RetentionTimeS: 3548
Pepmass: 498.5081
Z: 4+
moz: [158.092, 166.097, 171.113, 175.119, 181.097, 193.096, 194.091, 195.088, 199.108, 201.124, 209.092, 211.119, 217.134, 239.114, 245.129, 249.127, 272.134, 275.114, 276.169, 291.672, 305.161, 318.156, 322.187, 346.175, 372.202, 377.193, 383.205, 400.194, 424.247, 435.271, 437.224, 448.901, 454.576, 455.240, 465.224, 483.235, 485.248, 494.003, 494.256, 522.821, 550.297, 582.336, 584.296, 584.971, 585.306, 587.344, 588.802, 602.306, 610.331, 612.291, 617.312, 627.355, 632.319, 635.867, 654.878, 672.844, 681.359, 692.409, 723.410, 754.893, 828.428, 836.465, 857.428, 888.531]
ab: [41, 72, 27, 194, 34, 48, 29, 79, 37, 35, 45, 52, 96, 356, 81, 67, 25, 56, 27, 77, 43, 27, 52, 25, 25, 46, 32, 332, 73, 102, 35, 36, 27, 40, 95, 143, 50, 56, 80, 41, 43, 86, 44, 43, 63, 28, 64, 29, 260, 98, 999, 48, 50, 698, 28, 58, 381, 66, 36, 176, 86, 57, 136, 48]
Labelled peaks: 158.092: y1-17; 171.113: internal-TP-28; 175.119: y1; 181.097: internal-TP-18; 199.108: internal-TP; 211.119: a2; 217.134: internal-PF-28; 239.114: b2; 245.129: internal-PF; 276.169: internal-FK; 305.161: y2-17; 318.156: b3-18; 322.187: y2; 346.175: internal-TPF; 377.193: internal-GYR; 454.576: y10(3+); 455.240: a4; 465.224: b4-18; 483.235: b4; 485.248: y3; 494.003: parent-18(4+); 494.256: parent-17(4+); 584.971: y13(3+); 585.306: y13(3+)+i; 588.802: y8(2+); 612.291: b5-18; 617.312: y9(2+); 632.319: y4; 672.844: y10-17(2+); 681.359: y10(2+); 754.893: y11(2+); 828.428: y12(2+); 857.428: y6
Hits: {"HTPFFKGYRPQFYFR": "confident"}
Modified residues: none
Elemental formula: C99H131N25O20
Calculated mass: 1990.0002 Da
Share of listed intensity explained: 59%
Bonds covered: 11 of 14
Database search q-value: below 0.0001
Neutral mass: 1990.003 Da

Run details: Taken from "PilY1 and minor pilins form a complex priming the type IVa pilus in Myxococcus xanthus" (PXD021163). The sample material stems from Myxococcus xanthus DK 1622. Recorded for this sample: strain: DK1622 derivative. Peptides were generated by digestion with trypsin. These spectra were measured on Q Exactive.